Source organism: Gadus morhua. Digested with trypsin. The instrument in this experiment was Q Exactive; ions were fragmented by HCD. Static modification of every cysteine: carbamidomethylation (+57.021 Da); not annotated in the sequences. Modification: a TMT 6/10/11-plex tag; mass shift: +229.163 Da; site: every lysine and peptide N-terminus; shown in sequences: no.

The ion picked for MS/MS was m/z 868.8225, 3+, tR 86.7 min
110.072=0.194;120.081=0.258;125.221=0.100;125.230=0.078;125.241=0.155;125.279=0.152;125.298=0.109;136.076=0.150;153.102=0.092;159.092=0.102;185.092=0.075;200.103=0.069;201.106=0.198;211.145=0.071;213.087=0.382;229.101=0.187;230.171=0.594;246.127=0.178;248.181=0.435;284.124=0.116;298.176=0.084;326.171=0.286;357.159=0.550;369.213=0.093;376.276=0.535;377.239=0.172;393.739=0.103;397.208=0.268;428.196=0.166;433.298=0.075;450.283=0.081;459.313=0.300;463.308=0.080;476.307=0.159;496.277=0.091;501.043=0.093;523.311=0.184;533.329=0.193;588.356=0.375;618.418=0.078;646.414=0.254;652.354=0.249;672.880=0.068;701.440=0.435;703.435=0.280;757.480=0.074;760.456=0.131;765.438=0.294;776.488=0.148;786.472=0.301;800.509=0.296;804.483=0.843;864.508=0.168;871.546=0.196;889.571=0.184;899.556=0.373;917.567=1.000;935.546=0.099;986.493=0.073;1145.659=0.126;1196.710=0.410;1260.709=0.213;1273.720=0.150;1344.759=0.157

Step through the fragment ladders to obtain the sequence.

Taking the precursor at m/z 868.8225 with its charge of 3+, we get a neutral mass of 2603.446 Da.

y series, C-terminal end first, starting from the mass of water plus a proton (19.018):
y1 376.276: +357.258 = K(+229.16)
y2 523.311: +147.035 = M(+15.99)
y3 652.354: +129.043 = E
y4 765.438: +113.084 = L/I
y5 864.508: +99.070 = V
y6 935.546: +71.038 = A
y 1260.709: +325.163 = a stretch of undetermined residues
From the last y ion up to MH+: 1343.74 = a stretch of undetermined residues

b-ion series, N-terminus onward, starting at 1.007 (a proton):
b1 377.239: +376.232 = F with the terminal +229.16
b2 476.307: +99.068 = V
b3 533.329: +57.022 = G
b4 646.414: +113.085 = L/I
b5 703.435: +57.021 = G
b6 804.483: +101.048 = T
b7 917.567: +113.084 = L/I
b9 1145.659: +228.092 = a gap, perhaps D + L/I, or E + V, or M + P, or N + N
b10 1273.720: +128.061 = Q
b11 1344.759: +71.039 = A

From these steps alone: FVGLGTL<gap 228.092>QA<gap 325.163>AVLEM(+15.99)K. I and L are not distinguished.

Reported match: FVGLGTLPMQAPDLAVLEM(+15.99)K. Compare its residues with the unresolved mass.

228.092: PM, 228.093 by calculation
325.163: PDL, 325.164 by calculation
The peptide's calculated mass is 2603.447 Da.

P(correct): 99%
Ions assigned:
ion	m/z
y1+	376.276
y2+	523.311
y3+	652.354
y4+	765.438
y5+	864.508
y6+	935.546
y9+	1260.709
b1+	377.239
b2+	476.307
b3+	533.329
b4+	646.414
b5+	703.435
b6+	804.483
b7+	917.567
b9+	1145.659
b10+	1273.720
b11+	1344.759
y2-CH4SO+	459.313
y3-CH4SO+	588.356
y4-CH4SO+	701.440
y5-CH4SO+	800.509
y6-CH4SO+	871.546
y9-CH4SO+	1196.710
b6-H2O+	786.472
b7-H2O+	899.556
a4+	618.418
a6+	776.488
a7+	889.571
internal PD-CO	185.092
internal QA	200.103
internal PM-CO	201.106
internal LP	211.145
internal PD	213.087
internal PM	229.101
internal APD	284.124
internal PDL	326.171
internal PMQ	357.159
internal GTLP	369.213
internal APDL	397.208
internal PMQA	428.196
internal PDLAV	496.277
imm(F)	120.081
tag ion	230.171